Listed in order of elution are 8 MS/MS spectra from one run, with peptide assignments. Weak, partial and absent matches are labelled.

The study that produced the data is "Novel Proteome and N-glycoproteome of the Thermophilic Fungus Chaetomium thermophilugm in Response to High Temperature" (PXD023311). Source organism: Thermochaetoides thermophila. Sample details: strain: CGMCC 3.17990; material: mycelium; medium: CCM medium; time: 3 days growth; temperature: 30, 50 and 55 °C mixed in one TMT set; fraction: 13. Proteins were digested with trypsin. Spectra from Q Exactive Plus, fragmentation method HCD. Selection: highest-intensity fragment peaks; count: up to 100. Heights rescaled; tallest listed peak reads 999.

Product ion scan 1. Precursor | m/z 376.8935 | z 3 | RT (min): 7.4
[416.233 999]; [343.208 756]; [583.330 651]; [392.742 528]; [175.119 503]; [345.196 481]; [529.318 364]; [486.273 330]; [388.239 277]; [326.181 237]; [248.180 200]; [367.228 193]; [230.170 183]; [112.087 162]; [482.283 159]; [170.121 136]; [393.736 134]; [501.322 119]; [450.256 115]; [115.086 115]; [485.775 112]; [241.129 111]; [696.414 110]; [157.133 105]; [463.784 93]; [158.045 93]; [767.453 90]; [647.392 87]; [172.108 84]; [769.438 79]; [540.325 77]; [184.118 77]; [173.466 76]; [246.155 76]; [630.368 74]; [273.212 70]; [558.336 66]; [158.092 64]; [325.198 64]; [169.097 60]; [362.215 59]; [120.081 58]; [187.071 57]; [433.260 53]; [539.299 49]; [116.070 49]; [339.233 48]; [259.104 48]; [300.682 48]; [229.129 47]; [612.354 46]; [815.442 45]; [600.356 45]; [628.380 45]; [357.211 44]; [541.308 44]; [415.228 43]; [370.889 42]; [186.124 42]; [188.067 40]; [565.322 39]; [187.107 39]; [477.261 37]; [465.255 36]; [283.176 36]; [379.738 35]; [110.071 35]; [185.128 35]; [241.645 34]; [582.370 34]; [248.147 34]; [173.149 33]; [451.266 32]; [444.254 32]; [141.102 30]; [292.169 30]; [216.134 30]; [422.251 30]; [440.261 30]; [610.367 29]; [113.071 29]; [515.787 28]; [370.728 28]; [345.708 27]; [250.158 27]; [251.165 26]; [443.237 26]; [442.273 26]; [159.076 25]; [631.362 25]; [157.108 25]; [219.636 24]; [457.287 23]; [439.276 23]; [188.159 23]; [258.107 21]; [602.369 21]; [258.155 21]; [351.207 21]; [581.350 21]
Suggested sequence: [+229.1629]-N[+0.9840]AITRPAR
Probability correct: 99%
Modified residues: a TMT 6/10/11-plex tag on the N-terminus and deamidation on N1; Theoretical neutral mass: 1127.6614 Da; Protein: Mitochondrial heat shock protein 60-like protein (CTHT_0006080, G0RYB3); Neutral mass: 1127.659 Da
Ion assignments: 112.087 [imm R-NH3], 141.102 [int. PA-CO], 157.108 [y1-H2O], 157.133 [int. AI-CO], 158.092 [y1-NH3], 169.097 [int. PA], 172.108 [y3(2+)], 175.119 [y1], 185.128 [int. AI], 229.129 [y2-NH3], 230.170 [cleaved tag], 241.645 [y4-NH3(2+)], 246.155 [y2], 250.158 [y4(2+)], 258.155 [int. TR], 292.169 [y5-NH3(2+)], 300.682 [y5(2+)], 325.198 [y3-H2O], 326.181 [y3-NH3], 343.208 [y3], 345.196 [b1], 370.889 [precursor-H2O(3+)], 388.239 [a2], 392.742 [y7(2+)], 393.736 [b5(2+)], 416.233 [b2], 433.260 [b6-H2O(2+)], 442.273 [int. AITR], 482.283 [y4-NH3], 501.322 [a3], 529.318 [b3], 583.330 [y5-NH3], 600.356 [y5], 602.369 [a4], 612.354 [b4-H2O], 630.368 [b4], 696.414 [y6-NH3], 767.453 [y7-NH3], 769.438 [b5-NH3]

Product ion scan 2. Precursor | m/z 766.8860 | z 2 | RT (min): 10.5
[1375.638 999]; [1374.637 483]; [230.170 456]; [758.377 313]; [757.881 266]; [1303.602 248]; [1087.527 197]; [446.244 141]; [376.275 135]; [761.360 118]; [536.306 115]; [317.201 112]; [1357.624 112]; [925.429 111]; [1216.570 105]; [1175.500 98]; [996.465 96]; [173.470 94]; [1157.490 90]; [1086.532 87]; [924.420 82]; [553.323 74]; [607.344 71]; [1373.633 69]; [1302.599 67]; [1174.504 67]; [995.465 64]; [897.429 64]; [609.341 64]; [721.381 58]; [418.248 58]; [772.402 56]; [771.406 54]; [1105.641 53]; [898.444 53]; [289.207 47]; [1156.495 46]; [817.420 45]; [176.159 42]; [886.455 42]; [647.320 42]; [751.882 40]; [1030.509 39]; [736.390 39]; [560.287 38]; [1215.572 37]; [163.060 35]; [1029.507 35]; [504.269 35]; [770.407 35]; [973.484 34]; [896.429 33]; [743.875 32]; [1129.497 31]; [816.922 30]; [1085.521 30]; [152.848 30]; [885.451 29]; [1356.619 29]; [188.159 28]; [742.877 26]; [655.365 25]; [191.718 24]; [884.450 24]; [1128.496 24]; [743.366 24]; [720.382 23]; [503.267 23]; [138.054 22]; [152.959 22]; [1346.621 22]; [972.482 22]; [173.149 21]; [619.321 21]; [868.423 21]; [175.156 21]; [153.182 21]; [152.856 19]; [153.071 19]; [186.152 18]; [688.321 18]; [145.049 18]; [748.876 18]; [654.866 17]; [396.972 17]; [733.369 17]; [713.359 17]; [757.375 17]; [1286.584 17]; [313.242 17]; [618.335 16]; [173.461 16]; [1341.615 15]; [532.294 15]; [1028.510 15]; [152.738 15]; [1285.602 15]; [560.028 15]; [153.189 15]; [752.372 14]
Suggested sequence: [+229.1629]-SEGGSNYAC[+57.0215]K[+229.1629] via the M+2 peak
Probability correct: 99%
Modified residues: a TMT 6/10/11-plex tag on the N-terminus, carbamidomethylation on C9 and a TMT 6/10/11-plex tag on K10; Theoretical neutral mass: 1529.7550 Da; Protein: FAD-binding PCMH-type domain-containing protein (CTHT_0069200, G0SH96); Neutral mass: 1531.757 Da (M+2 peak)
Ion assignments: 230.170 [cleaved tag], 289.207 [a1], 317.201 [b1], 376.275 [y1], 418.248 [a2], 446.244 [b2], 503.267 [b3], 504.269 [b3+i], 532.294 [a4], 536.306 [y2], 560.287 [b4], 607.344 [y3], 619.321 [a5], 647.320 [b5], 733.369 [a6], 757.375 [precursor-NH3(2+)], 757.881 [precursor-NH3(2+)+i], 758.377 [precursor-NH3(2+)+2i], 761.360 [b6], 770.407 [y4], 771.406 [y4+i], 772.402 [y4+2i], 884.450 [y5], 885.451 [y5+i], 886.455 [y5+2i], 896.429 [a7], 897.429 [a7+i], 924.420 [b7], 925.429 [b7+i], 995.465 [b8], 996.465 [b8+i], 1028.510 [y7], 1029.507 [y7+i], 1030.509 [y7+2i], 1085.521 [y8], 1086.532 [y8+i], 1087.527 [y8+2i]

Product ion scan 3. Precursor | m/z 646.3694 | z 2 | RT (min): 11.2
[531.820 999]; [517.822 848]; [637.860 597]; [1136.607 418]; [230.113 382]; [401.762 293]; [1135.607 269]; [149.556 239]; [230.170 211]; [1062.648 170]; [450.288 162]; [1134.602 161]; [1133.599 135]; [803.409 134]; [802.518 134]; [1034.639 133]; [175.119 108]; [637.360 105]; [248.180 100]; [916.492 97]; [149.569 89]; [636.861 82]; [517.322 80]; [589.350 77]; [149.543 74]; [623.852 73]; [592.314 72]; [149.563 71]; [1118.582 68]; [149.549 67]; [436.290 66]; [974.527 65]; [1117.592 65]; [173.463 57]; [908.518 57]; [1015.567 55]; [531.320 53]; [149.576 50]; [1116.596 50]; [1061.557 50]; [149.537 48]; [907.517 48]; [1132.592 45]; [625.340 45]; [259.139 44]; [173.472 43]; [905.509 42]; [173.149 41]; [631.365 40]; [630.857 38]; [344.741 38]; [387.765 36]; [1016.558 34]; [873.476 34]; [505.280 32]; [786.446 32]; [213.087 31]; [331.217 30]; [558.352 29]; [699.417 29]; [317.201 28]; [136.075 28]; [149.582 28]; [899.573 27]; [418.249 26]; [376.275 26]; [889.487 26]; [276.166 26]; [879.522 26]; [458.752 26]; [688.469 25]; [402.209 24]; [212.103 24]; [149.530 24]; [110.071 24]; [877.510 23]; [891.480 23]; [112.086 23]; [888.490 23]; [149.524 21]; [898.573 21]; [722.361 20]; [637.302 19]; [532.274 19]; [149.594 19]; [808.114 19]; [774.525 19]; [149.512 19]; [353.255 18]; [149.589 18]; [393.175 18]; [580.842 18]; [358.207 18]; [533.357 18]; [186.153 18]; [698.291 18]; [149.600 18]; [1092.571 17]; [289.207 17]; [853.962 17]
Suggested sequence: [+229.1629]-STSSPNLVTR via the M+1 peak
Probability correct: 85%
Other candidates: something unlisted (prob. 15%)
Modified residues: a TMT 6/10/11-plex tag on the N-terminus; Theoretical neutral mass: 1289.7142 Da; Protein: Uncharacterized protein (CTHT_0031960, G0S4X0); Neutral mass: 1290.724 Da (M+1 peak)
Ion assignments: 112.086 [imm R-NH3], 175.119 [y1], 230.170 [cleaved tag], 259.139 [y2-NH3], 276.166 [y2], 289.207 [a1], 317.201 [b1], 358.207 [y3-NH3], 418.249 [b2], 505.280 [b3], 592.314 [b4], 636.861 [precursor-H2O(2+)], 637.360 [precursor-H2O(2+)+i], 699.417 [y6], 786.446 [y7], 803.409 [b6], 873.476 [y8], 916.492 [b7], 974.527 [y9], 1015.567 [b8], 1116.596 [b9], 1117.592 [b9+i]

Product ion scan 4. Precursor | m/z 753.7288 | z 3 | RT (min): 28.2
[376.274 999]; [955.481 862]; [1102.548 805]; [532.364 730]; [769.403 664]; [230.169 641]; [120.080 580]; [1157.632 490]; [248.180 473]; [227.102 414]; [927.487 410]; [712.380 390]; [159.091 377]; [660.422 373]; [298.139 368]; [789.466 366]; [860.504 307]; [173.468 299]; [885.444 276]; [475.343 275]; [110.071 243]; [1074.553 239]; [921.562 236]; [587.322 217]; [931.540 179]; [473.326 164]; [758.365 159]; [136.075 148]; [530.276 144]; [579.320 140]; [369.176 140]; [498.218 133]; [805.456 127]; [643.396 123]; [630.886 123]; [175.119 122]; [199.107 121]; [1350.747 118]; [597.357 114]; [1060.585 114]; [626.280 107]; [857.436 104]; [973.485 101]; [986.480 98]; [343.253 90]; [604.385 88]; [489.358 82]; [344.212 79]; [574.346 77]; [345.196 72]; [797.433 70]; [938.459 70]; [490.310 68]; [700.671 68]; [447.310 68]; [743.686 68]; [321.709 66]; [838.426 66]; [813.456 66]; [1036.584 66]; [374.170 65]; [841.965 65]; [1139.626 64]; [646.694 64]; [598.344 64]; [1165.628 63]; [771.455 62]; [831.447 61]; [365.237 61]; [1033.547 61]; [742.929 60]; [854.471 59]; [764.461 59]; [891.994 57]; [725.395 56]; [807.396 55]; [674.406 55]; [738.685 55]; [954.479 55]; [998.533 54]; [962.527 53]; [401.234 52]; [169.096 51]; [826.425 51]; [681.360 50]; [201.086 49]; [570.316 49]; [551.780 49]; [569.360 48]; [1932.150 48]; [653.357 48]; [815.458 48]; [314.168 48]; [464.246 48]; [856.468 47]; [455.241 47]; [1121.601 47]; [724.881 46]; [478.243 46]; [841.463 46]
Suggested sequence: [+229.1629]-NGPVN[+0.9840]GWFPEAAEQGVK[+229.1629]
Probability correct: 95%
Modified residues: a TMT 6/10/11-plex tag on the N-terminus, deamidation on N5 and a TMT 6/10/11-plex tag on K17; Theoretical neutral mass: 2258.1737 Da; Protein: Long-chain-alcohol oxidase (CTHT_0018560, G0S2U9); Neutral mass: 2258.165 Da
Ion assignments: 120.080 [imm F], 159.091 [imm W], 199.107 [int. PE-CO], 201.086 [int. EA], 227.102 [int. PE], 230.169 [cleaved tag], 298.139 [int. PEA], 344.212 [b1], 369.176 [int. GPVN[+0.9840]], 374.170 [int. FPE], 376.274 [y1], 401.234 [b2], 475.343 [y2], 498.218 [int. PEAAE], 532.364 [y3], 569.360 [a4], 570.316 [y9-H2O(2+)], 579.320 [y9(2+)], 597.357 [b4], 626.280 [int. PEAAEQ], 643.396 [y4-NH3], 660.422 [y4], 712.380 [b5], 769.403 [b6], 771.455 [y5-H2O], 789.466 [y5], 860.504 [y6], 927.487 [a7], 931.540 [y7], 938.459 [b7-NH3], 955.481 [b7], 1060.585 [y8], 1074.553 [a8], 1102.548 [b8], 1139.626 [y9-H2O], 1157.632 [y9]

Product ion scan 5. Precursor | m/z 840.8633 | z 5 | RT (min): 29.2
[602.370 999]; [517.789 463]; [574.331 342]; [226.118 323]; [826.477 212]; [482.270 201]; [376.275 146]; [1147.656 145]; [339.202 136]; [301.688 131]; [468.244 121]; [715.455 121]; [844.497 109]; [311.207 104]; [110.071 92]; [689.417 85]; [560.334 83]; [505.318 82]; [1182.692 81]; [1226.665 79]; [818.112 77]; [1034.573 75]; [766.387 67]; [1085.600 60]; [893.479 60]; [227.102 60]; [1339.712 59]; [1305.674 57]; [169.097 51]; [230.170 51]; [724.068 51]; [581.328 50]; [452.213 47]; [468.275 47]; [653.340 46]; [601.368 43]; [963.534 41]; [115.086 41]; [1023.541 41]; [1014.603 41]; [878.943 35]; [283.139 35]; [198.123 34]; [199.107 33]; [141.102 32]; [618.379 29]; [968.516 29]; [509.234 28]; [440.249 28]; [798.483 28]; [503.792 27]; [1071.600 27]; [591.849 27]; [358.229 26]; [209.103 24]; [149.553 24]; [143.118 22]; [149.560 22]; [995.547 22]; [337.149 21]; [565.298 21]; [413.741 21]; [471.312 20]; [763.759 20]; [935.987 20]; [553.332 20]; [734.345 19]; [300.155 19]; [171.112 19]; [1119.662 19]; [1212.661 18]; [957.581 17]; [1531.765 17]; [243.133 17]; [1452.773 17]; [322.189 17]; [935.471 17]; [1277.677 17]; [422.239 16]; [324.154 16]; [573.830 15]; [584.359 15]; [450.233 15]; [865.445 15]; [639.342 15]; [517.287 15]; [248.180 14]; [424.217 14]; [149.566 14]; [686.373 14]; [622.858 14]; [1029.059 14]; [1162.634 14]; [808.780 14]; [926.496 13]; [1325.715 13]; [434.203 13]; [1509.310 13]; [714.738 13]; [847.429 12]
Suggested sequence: [+229.1629]-QIFAHHAIPPWERPFIPGQPEPQLPAGIEIPEK[+229.1629] via the M+2 peak
Probability correct: 75%
Other candidates: [+229.1629]-QIFAHHAIPPWERPFIPGQPEPQ[+0.9840]LPAGIEIPEK[+229.1629] via the M+1 peak (prob. 25%)
Protein: NADH-ubiquinone oxidoreductase (CTHT_0010950, G0S0R3); Neutral mass: 4199.280 Da (M+2 peak)
Ion assignments (top candidate): 110.071 [imm H], 141.102 [int. PA-CO], 143.118 [int. GI-CO], 169.097 [int. PA], 171.112 [int. GI], 198.123 [int. QP-CO], 199.107 [int. PE-CO], 209.103 [int. AH], 226.118 [int. QP], 227.102 [int. PE], 230.170 [cleaved tag], 243.133 [int. IE], 283.139 [int. PGQ], 300.155 [int. GIE], 301.688 [y3(2+)], 322.189 [int. HAI], 324.154 [int. PEP], 339.202 [int. PQL], 358.229 [b1], 376.275 [y1], 413.741 [b5(2+)], 452.213 [int. QPEP], 468.244 [int. EPQL], 471.312 [b2], 482.270 [b6(2+)], 505.318 [y2], 509.234 [int. PGQPE], 517.789 [b7(2+)], 565.298 [int. PEPQL], 574.331 [b8(2+)], 581.328 [int. PAGIEI], 584.359 [y3-H2O], 591.849 [y9(2+)], 602.370 [y3], 618.379 [b3], 622.858 [b9(2+)], 686.373 [b15(3+)], 689.417 [b4], 715.455 [y4], 724.068 [b16(3+)], 798.483 [a5], 818.112 [b19(3+)], 826.477 [b5], 844.497 [y5], 893.479 [b21(3+)], 957.581 [y6], 963.534 [b6], 968.516 [b23(3+)], 1014.603 [y7], 1029.059 [b15(2+)], 1034.573 [b7], 1071.600 [y18(2+)], 1085.600 [b16(2+)], 1119.662 [a8], 1147.656 [b8], 1162.634 [b18(2+)], 1182.692 [y9], 1226.665 [b19(2+)], 1339.712 [b21(2+)]

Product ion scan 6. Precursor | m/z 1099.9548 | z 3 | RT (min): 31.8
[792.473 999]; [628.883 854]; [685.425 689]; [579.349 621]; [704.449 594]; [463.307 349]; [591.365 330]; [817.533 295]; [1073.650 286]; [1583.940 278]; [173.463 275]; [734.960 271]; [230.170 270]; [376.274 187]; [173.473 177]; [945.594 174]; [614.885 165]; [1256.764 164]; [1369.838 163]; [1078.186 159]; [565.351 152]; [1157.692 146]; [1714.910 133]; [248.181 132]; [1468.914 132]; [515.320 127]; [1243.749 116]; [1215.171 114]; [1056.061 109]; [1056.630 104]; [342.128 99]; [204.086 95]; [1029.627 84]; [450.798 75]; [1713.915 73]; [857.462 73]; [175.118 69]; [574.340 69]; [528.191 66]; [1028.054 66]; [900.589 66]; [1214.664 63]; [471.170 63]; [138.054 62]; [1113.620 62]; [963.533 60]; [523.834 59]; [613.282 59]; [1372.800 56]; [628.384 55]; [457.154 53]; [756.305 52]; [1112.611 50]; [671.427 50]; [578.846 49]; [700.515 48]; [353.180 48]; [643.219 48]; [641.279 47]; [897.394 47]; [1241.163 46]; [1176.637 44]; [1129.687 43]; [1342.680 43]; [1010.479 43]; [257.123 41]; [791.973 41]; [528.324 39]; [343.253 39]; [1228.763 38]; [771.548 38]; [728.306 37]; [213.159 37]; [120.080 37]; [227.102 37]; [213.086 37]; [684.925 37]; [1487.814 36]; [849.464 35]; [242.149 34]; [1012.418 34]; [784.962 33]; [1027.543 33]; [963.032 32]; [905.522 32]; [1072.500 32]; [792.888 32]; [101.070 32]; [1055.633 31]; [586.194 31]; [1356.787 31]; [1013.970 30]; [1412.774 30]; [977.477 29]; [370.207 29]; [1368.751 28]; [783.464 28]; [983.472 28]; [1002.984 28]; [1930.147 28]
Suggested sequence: [+229.1629]-LK[+229.1629]AEEQVLVDPEDEGIQQILQSK[+229.1629] via the M+1 peak
Probability correct: 99%
Modified residues: a TMT 6/10/11-plex tag on the N-terminus, a TMT 6/10/11-plex tag on K2 and a TMT 6/10/11-plex tag on K23; Theoretical neutral mass: 3295.8484 Da; Protein: Nucleoporin NUP159 (NUP159, G0SBS8); Neutral mass: 3296.843 Da (M+1 peak)
Ion assignments: 101.070 [imm Q], 213.086 [int. DP], 213.159 [int. VL], 227.102 [int. PE], 230.170 [cleaved tag], 242.149 [int. IQ], 257.123 [int. QQ], 342.128 [int. DPE], 343.253 [b1], 370.207 [int. IQQ], 376.274 [y1], 450.798 [b4(2+)], 457.154 [int. DPED], 463.307 [y2], 471.170 [int. PEDE], 515.320 [b5(2+)], 528.191 [int. PEDEG], 528.324 [y7-H2O(2+)], 574.340 [y3-NH3], 579.349 [b6(2+)], 591.365 [y3], 628.883 [b7(2+)], 641.279 [int. PEDEGI], 685.425 [b8(2+)], 700.515 [b2], 704.449 [y4], 734.960 [b9(2+)], 771.548 [b3], 783.464 [b10-H2O(2+)], 792.473 [b10(2+)], 817.533 [y5], 857.462 [y13(2+)], 900.589 [b4], 905.522 [b12(2+)], 945.594 [y6], 963.032 [b13(2+)], 963.533 [b13(2+)+i], 1029.627 [b5], 1055.633 [y7-H2O], 1056.061 [b15(2+)], 1056.630 [y7-NH3], 1073.650 [y7], 1112.611 [b16(2+)], 1157.692 [b6], 1176.637 [b17(2+)], 1228.763 [a7], 1243.749 [y9], 1256.764 [b7], 1369.838 [b8], 1372.800 [y10], 1468.914 [b9], 1487.814 [y11], 1583.940 [b10], 1713.915 [y13], 1714.910 [y13+i]

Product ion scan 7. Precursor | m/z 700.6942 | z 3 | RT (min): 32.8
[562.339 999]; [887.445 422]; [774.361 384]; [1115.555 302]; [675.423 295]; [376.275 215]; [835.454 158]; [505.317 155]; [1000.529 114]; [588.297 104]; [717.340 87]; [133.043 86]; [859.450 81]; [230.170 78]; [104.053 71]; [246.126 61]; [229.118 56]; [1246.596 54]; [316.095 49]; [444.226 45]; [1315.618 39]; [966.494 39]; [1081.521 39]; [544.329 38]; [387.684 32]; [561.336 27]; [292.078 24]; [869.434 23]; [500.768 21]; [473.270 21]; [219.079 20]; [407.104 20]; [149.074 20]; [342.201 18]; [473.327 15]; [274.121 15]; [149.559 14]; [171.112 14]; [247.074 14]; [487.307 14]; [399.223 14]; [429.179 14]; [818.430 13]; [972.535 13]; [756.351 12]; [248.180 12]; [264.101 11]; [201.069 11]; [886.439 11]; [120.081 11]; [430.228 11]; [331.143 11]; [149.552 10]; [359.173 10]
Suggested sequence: [+229.1629]-GWDEGLLDM[+15.9949]C[+57.0215]IGEK[+229.1629] via the M+3 peak
Probability correct: 90%
Modified residues: a TMT 6/10/11-plex tag on the N-terminus, oxidation on M9, carbamidomethylation on C10 and a TMT 6/10/11-plex tag on K14; Theoretical neutral mass: 2096.0324 Da; Protein: peptidylprolyl isomerase (CTHT_0048110, G0SAX2); Neutral mass: 2099.061 Da (M+3 peak)
Ion assignments: 104.053 [imm M], 133.043 [imm C(cam)], 171.112 [int. GL], 229.118 [int. LD], 230.170 [cleaved tag], 246.126 [int. C[+57.0215]I-CO], 274.121 [int. C[+57.0215]I], 331.143 [int. C[+57.0215]IG], 342.201 [int. LLD], 376.275 [y1], 399.223 [int. GLLD], 473.270 [b2], 487.307 [y2-H2O], 505.317 [y2], 544.329 [y3-H2O], 562.339 [y3], 588.297 [b3], 675.423 [y4], 717.340 [b4], 756.351 [b5-H2O], 774.361 [b5], 818.430 [y5-NH3], 835.454 [y5], 859.450 [a6], 869.434 [b6-H2O], 887.445 [b6], 972.535 [a7], 1000.529 [b7], 1115.555 [b8]

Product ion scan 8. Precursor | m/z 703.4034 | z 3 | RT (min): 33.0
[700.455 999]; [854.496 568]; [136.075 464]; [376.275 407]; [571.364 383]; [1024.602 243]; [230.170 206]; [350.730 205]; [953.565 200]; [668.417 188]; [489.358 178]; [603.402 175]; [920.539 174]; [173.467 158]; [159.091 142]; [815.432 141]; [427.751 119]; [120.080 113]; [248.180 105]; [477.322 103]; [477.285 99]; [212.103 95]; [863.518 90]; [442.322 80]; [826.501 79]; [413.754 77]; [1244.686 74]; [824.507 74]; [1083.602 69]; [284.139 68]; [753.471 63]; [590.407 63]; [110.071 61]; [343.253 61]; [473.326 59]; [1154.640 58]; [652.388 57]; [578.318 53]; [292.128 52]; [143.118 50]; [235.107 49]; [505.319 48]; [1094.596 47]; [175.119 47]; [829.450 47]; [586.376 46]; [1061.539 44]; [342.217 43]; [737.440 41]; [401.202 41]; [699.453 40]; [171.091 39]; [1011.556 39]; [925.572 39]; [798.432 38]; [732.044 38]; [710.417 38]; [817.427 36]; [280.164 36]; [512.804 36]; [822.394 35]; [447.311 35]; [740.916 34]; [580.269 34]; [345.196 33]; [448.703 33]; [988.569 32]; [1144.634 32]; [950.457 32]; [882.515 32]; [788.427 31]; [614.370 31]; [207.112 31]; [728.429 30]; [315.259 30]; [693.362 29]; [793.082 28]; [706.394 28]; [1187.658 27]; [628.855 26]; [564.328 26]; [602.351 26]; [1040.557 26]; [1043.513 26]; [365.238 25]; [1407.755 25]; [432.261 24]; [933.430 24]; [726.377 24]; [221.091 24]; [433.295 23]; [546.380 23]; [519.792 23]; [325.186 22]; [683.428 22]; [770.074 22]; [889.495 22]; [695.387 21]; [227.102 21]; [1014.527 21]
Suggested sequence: [+229.1629]-IVEPWVAYGYPNLK[+229.1629] via the M+1 peak
Probability correct: 99%
Modified residues: a TMT 6/10/11-plex tag on the N-terminus and a TMT 6/10/11-plex tag on K14; Theoretical neutral mass: 2106.1919 Da; Protein: 60S ribosomal protein l7-like protein (CTHT_0071220, G0SFL0); Neutral mass: 2107.188 Da (M+1 peak)
Ion assignments: 136.075 [imm Y], 159.091 [imm W], 207.112 [int. AY-CO], 212.103 [int. PN], 221.091 [int. YG], 227.102 [int. EP], 230.170 [cleaved tag], 235.107 [int. AY], 284.139 [int. PW], 292.128 [int. AYG], 315.259 [a1], 325.186 [int. PNL], 342.217 [y4-NH3(2+)], 343.253 [b1], 350.730 [y4(2+)], 376.275 [y1], 432.261 [y5(2+)], 442.322 [b2], 489.358 [y2], 571.364 [b3], 586.376 [y3-NH3], 603.402 [y3], 668.417 [b4], 683.428 [y4-NH3], 700.455 [y4], 826.501 [a5], 854.496 [b5], 863.518 [y5], 920.539 [y6], 925.572 [a6], 953.565 [b6], 1024.602 [b7], 1083.602 [y7], 1154.640 [y8], 1187.658 [b8], 1244.686 [b9], 1407.755 [b10]